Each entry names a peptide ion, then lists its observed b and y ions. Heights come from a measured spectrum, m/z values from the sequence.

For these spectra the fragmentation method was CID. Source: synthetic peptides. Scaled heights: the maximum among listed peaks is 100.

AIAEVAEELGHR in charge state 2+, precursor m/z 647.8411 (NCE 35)
185.13 1 b2
256.17 5 b3
312.18 8 y2
369.20 26 y3
385.21 12 b4
406.21 3 y7²⁺
455.74 11 y8²⁺
482.28 20 y4
484.28 8 b5
520.26 14 y9²⁺
555.78 89 y10²⁺
611.33 26 y5
612.32 10 y11²⁺
684.36 3 b7
740.37 38 y6
811.41 100 y7
813.40 17 b8
910.47 38 y8
926.48 7 b9
983.50 5 b10
1039.52 13 y9
1110.55 19 y10
1120.56 10 b11

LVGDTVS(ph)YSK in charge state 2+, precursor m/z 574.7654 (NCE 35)
213.16 38 b2
270.18 3 b3
382.66 29 y6²⁺
385.21 10 b4
440.18 2 y7²⁺
468.69 4 y8²⁺
486.26 5 b5
518.22 9 y9²⁺
564.21 14 y4
585.32 6 b6
663.27 9 y5
764.32 12 y6
879.35 2 y7
936.37 100 y8
1002.42 1 b9
1035.44 4 y9

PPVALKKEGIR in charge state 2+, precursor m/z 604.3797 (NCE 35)
175.12 3 y1
288.20 2 y2
294.18 6 b3
303.70 1 b6²⁺
345.22 16 y3
365.22 9 b4
365.73 3 y6²⁺
457.79 9 y8²⁺
474.27 9 y4
478.30 10 b5
507.33 16 y9²⁺
517.32 2 b10²⁺
555.85 100 y10²⁺
730.46 19 y6
734.49 8 b7
843.54 10 y7
863.53 6 b8
914.58 18 y8
920.56 2 b9
1013.65 9 y9
1033.64 6 b10
1110.70 8 y10

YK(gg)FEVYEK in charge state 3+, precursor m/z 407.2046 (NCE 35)
136.07 10 imm(Y)
147.11 6 y1
203.61 7 b2²⁺
220.11 9 y3²⁺
269.65 17 y4²⁺
276.16 9 y2
277.14 21 b3²⁺
334.17 2 y5²⁺
341.66 25 b4²⁺
391.20 36 b5²⁺
439.22 100 y3
472.73 5 b6²⁺
528.77 7 y7²⁺
537.25 3 b7²⁺
538.29 61 y4
553.28 35 b3
667.33 10 y5
682.32 32 b4
781.39 6 b5
814.40 5 y6

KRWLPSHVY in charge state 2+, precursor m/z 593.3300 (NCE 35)
182.08 2 y1
281.15 2 y2
285.20 1 b2
418.21 2 y3
453.26 25 b7²⁺
471.28 2 b3
502.79 100 b8²⁺
505.24 1 y4
529.28 3 y8²⁺
584.37 38 b4
602.29 3 y5
681.42 1 b5
768.45 2 b6
901.46 1 y7
905.51 6 b7

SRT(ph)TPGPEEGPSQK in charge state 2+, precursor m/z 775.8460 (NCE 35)
244.14 5 b2
275.17 4 y2
362.20 3 y3
389.17 1 b7²⁺
425.15 12 b3
459.26 6 y4
513.25 4 y10²⁺
516.28 38 y5
526.20 10 b4
546.72 3 b10²⁺
595.25 4 b11²⁺
623.25 7 b5
638.76 5 b12²⁺
645.32 45 y6
654.28 54 y12²⁺
680.28 9 b6
702.79 9 b13²⁺
732.33 5 y13²⁺
871.42 13 y8
906.37 17 b8
928.44 11 y9
1025.49 100 y10
1035.41 36 b9
1092.44 8 b10
1126.54 41 y11
1189.49 3 b11
1307.55 4 y12
1404.58 5 b13

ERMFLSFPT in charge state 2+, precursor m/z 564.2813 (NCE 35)
217.12 37 y2
364.19 12 y3
417.19 1 b3
451.22 4 y4
456.23 3 b7²⁺
504.75 15 b8²⁺
677.34 13 b5
764.38 14 b6
911.44 100 b7